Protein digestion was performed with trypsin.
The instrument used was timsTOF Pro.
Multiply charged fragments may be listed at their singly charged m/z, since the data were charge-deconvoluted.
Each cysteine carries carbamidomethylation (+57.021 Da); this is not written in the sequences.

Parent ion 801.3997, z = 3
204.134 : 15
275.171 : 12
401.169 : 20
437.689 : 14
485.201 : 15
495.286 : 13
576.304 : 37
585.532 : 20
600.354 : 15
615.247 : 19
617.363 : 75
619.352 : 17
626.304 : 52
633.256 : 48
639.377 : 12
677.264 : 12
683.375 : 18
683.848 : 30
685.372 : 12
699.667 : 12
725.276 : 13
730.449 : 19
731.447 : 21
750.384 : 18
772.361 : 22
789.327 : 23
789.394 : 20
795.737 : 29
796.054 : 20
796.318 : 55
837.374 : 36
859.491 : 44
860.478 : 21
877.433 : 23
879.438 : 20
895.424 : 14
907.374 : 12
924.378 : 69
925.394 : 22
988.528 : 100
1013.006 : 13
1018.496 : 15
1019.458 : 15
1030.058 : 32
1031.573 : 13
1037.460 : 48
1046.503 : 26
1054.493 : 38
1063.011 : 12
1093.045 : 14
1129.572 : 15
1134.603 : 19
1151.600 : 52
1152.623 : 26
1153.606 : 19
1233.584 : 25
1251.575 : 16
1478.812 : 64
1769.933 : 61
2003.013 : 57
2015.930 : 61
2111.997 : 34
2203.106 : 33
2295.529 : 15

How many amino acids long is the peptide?
Peptide length = 20 residues.

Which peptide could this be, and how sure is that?
AEAETMYQIK(+86.04)YEELQTLAGK
How sure: 90%

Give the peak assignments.
204.134 (y2), 275.171 (y3), 617.363 (y6), 730.449 (y7), 859.491 (y8), 988.528 (y9), 1151.600 (y10), 576.304 (y10++), 683.375 (y11++), 1478.812 (y12), 1769.933 (y14), 401.169 (b4), 633.256 (b6), 796.318 (b7), 924.378 (b8), 1037.460 (b9), 1251.575 (b10), 626.304 (b10++), 772.361 (b12++), 1093.045 (y18-NH3++), 615.247 (b6-H2O), 1019.458 (b9-H2O), 1233.584 (b10-H2O), 795.737 (parent-NH3+++)

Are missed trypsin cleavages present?
It has none.

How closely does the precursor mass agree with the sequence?
The calculated value is m/z 801.3980, and the resulting error is +2.1 ppm.

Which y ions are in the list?
y2, y3, y6, y7, y8, y9, y10, y11, y12 and y14.